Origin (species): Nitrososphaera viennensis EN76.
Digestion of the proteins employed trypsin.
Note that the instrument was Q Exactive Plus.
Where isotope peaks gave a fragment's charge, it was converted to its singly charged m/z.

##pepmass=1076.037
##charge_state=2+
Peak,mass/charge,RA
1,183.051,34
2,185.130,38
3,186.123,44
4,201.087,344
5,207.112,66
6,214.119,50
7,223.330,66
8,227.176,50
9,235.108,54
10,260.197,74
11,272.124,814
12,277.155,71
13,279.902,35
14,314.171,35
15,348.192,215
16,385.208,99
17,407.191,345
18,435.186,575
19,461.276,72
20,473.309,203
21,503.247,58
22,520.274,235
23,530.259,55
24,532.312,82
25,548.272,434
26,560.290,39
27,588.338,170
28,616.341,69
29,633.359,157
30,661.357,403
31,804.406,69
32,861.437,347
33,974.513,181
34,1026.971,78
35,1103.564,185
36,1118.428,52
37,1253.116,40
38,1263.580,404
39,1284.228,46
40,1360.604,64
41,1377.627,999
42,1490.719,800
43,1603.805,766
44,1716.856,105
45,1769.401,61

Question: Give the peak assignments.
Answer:
- y2, 260.20
- y4, 473.31
- y5, 588.34
- y7, 804.41
- y8, 861.44
- y9, 974.51
- y10, 1103.56
- y11, 1263.58
- y12, 1377.63
- y13, 1490.72
- y14, 1603.81
- y15, 1716.86
- b2, 201.09
- b3, 272.12
- b4, 435.19
- b5, 548.27
- b6, 661.36
- y12-NH3, 1360.60
- b5-H2O, 530.26
- a4, 407.19
- a5, 520.27
- a6, 633.36
- internal NV-CO, 186.12
- internal AY-CO, 207.11
- internal NV, 214.12
- internal IL, 227.18
- internal AY, 235.11
- internal YI, 277.16
- internal AYI, 348.19
- internal AYIL, 461.28

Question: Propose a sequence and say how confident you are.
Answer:
  AEAYILINC(+57.02)ELGSEDNVIK (high, 99%)